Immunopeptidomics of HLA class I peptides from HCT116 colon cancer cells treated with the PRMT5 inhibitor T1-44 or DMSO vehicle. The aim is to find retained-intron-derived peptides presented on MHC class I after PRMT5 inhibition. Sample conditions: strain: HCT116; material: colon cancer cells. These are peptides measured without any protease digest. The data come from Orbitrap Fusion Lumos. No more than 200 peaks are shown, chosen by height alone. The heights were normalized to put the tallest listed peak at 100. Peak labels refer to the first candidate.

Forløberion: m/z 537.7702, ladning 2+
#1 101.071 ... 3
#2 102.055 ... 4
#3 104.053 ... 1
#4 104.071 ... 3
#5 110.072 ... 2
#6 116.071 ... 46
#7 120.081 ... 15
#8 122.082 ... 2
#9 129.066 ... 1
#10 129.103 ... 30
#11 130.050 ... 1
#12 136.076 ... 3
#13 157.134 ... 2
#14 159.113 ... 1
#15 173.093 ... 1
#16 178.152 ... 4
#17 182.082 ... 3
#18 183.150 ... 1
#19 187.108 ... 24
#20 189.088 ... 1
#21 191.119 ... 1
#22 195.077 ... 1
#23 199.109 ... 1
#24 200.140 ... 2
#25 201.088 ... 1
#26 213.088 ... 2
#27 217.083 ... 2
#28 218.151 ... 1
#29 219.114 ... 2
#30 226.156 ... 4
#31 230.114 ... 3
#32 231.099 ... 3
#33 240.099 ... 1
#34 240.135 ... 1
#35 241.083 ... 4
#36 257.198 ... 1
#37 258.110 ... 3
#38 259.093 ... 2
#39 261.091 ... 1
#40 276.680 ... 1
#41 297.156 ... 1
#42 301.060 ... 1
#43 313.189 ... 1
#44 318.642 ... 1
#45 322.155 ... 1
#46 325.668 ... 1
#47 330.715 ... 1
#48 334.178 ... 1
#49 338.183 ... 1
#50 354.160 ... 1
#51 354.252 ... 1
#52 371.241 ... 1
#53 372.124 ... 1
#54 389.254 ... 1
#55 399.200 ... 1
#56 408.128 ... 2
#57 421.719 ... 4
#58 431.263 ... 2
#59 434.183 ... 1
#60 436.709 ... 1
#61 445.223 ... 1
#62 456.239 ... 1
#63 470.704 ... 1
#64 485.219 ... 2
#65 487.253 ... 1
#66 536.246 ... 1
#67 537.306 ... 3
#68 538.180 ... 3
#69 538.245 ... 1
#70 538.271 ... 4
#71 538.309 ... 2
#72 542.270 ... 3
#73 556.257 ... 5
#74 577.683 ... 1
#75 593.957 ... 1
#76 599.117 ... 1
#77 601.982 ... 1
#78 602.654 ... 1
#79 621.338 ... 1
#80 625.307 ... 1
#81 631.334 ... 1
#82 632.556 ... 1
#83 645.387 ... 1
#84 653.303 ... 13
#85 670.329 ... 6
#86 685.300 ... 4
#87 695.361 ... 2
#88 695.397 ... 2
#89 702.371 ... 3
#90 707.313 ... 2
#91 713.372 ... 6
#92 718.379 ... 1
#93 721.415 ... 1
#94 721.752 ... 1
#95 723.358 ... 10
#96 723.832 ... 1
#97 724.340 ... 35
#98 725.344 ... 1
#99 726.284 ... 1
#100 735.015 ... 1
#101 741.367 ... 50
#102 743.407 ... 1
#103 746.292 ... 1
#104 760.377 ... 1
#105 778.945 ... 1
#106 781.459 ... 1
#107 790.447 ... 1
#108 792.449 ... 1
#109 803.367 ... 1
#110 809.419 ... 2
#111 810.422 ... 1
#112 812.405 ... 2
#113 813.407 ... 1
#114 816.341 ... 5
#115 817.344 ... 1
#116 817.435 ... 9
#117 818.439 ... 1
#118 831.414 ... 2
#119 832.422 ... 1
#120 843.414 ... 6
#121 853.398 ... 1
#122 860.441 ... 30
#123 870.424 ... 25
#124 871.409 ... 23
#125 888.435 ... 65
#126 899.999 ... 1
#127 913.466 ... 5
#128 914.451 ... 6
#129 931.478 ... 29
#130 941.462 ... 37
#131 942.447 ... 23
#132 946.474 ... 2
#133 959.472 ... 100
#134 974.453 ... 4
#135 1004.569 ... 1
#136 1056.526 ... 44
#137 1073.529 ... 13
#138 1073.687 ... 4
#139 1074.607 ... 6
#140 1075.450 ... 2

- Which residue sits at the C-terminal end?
  Proline (P).

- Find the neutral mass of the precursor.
  Taking the proton mass 1.00728 off the m/z and then multiplying by 2 gives 1073.526 Da.

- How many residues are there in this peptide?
  It has 9 residues.

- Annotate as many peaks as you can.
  [(116.071, "y_1 +P"), (187.108, "y_2 +A"), (334.178, "y_3 +F"), (817.435, "y_7"), (946.474, "y_8 +E"), (258.110, "b_2 +QE"), (542.270, "b_4 +QR"), (670.329, "b_5 +Q"), (741.367, "b_6 +A"), (888.435, "b_7 +F"), (959.472, "b_8 +A"), (240.099, "b_2-H2O"), (241.083, "b_2-NH3"), (653.303, "b_5-NH3"), (723.358, "b_6-H2O"), (724.340, "b_6-NH3"), (870.424, "b_7-H2O"), (871.409, "b_7-NH3"), (941.462, "b_8-H2O"), (942.447, "b_8-NH3"), (101.071, "a_1"), (230.114, "a_2"), (713.372, "a_6"), (860.441, "a_7"), (931.478, "a_8"), (191.119, "int. AF-CO"), (219.114, "int. AF"), (102.055, "imm. E"), (120.081, "imm. F"), (725.344, "b_6-NH3 iso1"), (818.439, "y_7 iso1")]

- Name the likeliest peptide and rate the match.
  QEQRQAFAP (confidence 99%)